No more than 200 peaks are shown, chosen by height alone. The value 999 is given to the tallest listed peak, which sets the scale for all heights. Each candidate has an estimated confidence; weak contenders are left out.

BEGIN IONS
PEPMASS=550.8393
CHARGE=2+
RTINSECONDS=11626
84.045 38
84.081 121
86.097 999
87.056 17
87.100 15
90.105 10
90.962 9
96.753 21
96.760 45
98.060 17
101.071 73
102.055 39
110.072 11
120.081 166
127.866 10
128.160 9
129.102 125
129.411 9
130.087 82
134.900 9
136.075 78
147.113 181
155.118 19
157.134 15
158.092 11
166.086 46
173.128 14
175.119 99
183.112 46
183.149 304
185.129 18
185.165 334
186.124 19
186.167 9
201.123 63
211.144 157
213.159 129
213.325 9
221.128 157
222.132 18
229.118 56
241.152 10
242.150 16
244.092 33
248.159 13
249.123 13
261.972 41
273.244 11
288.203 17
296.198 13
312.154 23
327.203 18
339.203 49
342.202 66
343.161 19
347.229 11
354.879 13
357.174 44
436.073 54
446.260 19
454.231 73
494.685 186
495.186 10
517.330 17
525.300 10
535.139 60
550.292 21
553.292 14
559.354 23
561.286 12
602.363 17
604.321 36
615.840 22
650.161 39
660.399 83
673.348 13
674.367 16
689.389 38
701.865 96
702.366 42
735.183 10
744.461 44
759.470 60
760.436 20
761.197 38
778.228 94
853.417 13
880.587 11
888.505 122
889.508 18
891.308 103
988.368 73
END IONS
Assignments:
m/z 175.119: y1
m/z 288.203: y2
m/z 559.354: y5
m/z 660.399: y6
m/z 759.470: y7
m/z 888.505: y8
m/z 213.159: b2
m/z 342.202: b3
m/z 158.092: y1-NH3
m/z 185.165: a2
m/z 84.045: imm. E-H2O
m/z 86.097: imm. L/I
m/z 102.055: imm. E
m/z 87.100: imm. L/I isotope
m/z 186.167: a2 isotope
m/z 889.508: y8 isotope
Plausible peptides: {"IVEVTSALLR": 0.99}
Modifications: none
Chemical formula: C49H89N13O15
Theoretical neutral mass: 1099.6601 Da
Mass error: +3.6 ppm
Explained intensity: 37%
Cleavages seen: 6 of 9
Protein: dynamin GTPase (TRIADDRAFT_20368, B3RIM2)
Residues: 456-465
Order taken from the database: I1-V2, S6-L8
Probably mixed in: QDIGGLGISIK (2+), giving y1 147.113, b2 244.092, y3 347.229, b3 357.174, y5 517.330, y8 744.461

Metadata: Sample: Trichoplax sp. H2. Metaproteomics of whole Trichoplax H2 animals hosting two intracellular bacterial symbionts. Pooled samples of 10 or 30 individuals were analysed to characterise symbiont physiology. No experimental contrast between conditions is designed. The protease here was trypsin. These are HCD spectra acquired on Q Exactive.